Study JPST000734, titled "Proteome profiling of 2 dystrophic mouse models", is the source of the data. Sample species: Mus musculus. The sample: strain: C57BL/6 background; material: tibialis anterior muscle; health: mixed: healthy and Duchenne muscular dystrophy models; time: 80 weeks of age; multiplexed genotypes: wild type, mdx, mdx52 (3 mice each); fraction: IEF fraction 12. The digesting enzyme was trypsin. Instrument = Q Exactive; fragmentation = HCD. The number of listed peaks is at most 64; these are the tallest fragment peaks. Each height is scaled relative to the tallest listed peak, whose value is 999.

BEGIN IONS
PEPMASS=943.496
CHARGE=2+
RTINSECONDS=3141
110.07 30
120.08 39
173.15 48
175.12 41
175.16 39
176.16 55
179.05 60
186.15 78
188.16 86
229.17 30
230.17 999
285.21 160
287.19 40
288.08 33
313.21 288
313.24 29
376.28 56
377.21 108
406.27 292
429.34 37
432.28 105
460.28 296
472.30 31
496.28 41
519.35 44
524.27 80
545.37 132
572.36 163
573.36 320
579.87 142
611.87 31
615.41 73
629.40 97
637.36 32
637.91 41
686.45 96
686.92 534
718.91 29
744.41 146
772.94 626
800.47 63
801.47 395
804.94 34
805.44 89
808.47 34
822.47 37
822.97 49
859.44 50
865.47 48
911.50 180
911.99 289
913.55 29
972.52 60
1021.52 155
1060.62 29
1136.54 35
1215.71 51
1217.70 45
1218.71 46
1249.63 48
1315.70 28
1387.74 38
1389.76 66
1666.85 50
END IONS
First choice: [TMT6plex]-M[Oxidation]FIIDK[TMT6plex]VDGDVC[Carbamidomethyl]
Estimated probability: 90%
Modified residues: a TMT 6/10/11-plex tag on the N-terminus, oxidation on M1, a TMT 6/10/11-plex tag on K6 and carbamidomethylation on C12
Share of listed intensity explained: 44%
Bonds covered: 9 of 11
From protein: Sarcoplasmic/endoplasmic reticulum calcium ATPase 1 (Atp2a1, Q8R429)
Protein's organism: Mus musculus
Neutral mass: 1884.977 Da
Residues whose order the peaks leave open: V7-D8, G9-D10
Assignments:
230.17 → tag ion
801.47 → b5-CH4SO
573.36 → b3-CH4SO
460.28 → b2-CH4SO
911.99 → precursor-CH4SO++ M+1
911.50 → precursor-CH4SO++
1021.52 → y7
377.21 → b1
686.45 → b4-CH4SO
524.27 → b2
179.05 → y1
865.47 → b5
1249.63 → y9
496.28 → a2
120.08 → F immonium
1136.54 → y8
804.94 → b10++
637.36 → b3
611.87 → b6++
718.91 → b8++